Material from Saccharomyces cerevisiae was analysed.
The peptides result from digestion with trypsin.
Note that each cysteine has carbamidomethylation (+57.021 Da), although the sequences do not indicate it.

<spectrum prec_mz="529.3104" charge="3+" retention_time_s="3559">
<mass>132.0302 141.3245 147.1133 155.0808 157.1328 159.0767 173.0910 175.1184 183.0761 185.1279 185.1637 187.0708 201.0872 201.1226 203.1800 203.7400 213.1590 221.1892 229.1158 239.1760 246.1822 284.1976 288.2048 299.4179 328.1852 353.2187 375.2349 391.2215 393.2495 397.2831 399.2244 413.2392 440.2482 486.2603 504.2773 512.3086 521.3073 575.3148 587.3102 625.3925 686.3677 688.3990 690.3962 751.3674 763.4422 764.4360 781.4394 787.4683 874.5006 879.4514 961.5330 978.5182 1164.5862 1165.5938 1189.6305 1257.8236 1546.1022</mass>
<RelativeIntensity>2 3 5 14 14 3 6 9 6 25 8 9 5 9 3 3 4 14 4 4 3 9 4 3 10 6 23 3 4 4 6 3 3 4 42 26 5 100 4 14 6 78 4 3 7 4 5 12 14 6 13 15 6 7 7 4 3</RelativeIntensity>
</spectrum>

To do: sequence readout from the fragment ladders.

Converting the precursor at m/z 529.3104 (3+) to neutral mass gives 1584.909 Da.

y ladder from the C-terminus, baseline water + proton = 19.018:
y1 175.1184: +156.1006 = R
y2 288.2048: +113.0864 = L/I
y3 375.2349: +87.0301 = S
y4 504.2773: +129.0424 = E
y5 575.3148: +71.0375 = A
y6 688.3990: +113.0842 = L/I
y7 787.4683: +99.0693 = V
y8 874.5006: +87.0323 = S
y9 961.5330: +87.0324 = S
Intact peptide (MH+) less the final y ion: 624.38 = an unassigned stretch

Series: b; read from: N-terminus; start: a proton (1.007):
b2 185.1279: +184.1206 = a mass that would fit A + L/I
b3 284.1976: +99.0697 = V
b4 397.2831: +113.0855 = L/I
b5 512.3086: +115.0255 = D
b6 625.3925: +113.0839 = L/I

Combined: (184.1206 Da)VLDLSSVLAESLR. These steps give only the mass of each gap. Each L may be isoleucine.

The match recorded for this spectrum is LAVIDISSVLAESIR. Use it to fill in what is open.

LA accounts for the 184.1206 gap (calc. 184.121).
The peptide's calculated mass is 1584.909 Da.

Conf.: near certain
Assignments: 575.3148 is y(5), 688.3990 is y(6), 504.2773 is y(4), 512.3086 is b(5), 185.1279 is b(2), 375.2349 is y(3), 157.1328 is a(2), 625.3925 is b(6), 874.5006 is y(8), 961.5330 is y(9), 787.4683 is y(7), 328.1852 is internal-VID, 175.1184 is y(1), 284.1976 is b(3), 201.1226 is internal-IS, 185.1637 is internal-VI-CO, 399.2244 is internal-AVID, 183.0761 is internal-AE-H2O, 173.0910 is internal-AE-CO, 201.0872 is internal-AE, 781.4394 is b(8)-H2O, 213.1590 is internal-VI, 397.2831 is b(4), 288.2048 is y(2), 413.2392 is internal-VLAE